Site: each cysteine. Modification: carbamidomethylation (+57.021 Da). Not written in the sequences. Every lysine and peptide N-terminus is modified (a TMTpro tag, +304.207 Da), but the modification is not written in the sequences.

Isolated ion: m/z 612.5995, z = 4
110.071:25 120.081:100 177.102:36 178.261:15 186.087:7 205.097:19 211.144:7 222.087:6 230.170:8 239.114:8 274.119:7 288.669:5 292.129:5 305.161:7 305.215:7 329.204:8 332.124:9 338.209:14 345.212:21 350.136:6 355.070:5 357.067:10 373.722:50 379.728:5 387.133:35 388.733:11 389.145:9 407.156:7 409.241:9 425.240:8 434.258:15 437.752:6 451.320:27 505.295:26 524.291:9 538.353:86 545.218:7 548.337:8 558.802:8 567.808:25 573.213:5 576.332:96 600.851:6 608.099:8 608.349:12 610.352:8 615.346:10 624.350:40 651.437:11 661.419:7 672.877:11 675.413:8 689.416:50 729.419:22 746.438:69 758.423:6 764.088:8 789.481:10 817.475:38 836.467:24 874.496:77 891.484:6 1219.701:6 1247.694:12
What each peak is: {"imm(H)": 110.071, "tag ion": 305.215, "y3-H2O++": 329.204, "y3++": 338.209, "y4-H2O++": 379.728, "y4++": 388.733, "internal PLVD": 425.240, "y1": 451.320, "b6++": 524.291, "y2": 538.353, "b7-H2O++": 558.802, "b7++": 567.808, "y8++": 600.851, "precursor-H2O++++": 608.099, "precursor-NH3++++": 608.349, "b8-H2O++": 615.346, "b8++": 624.350, "b9++": 672.877, "y3": 675.413, "b10++": 729.419, "b12++": 836.467, "y5": 891.484, "a8": 1219.701, "b8": 1247.694}
Ranked matches:
  RETNLESLPLVDTHSK | confident
PTMs: only the fixed ones | Matched intensity: 32% | Cleavages seen: 10 of 15 | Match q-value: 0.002 | Taxon: Mus musculus

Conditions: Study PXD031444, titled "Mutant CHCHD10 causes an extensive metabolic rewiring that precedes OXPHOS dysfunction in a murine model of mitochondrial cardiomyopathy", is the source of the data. Source organism: Mus musculus. Digestion of the proteins employed trypsin. The peptide ions were fragmented by HCD; the mass spectrometer was Orbitrap Fusion Lumos.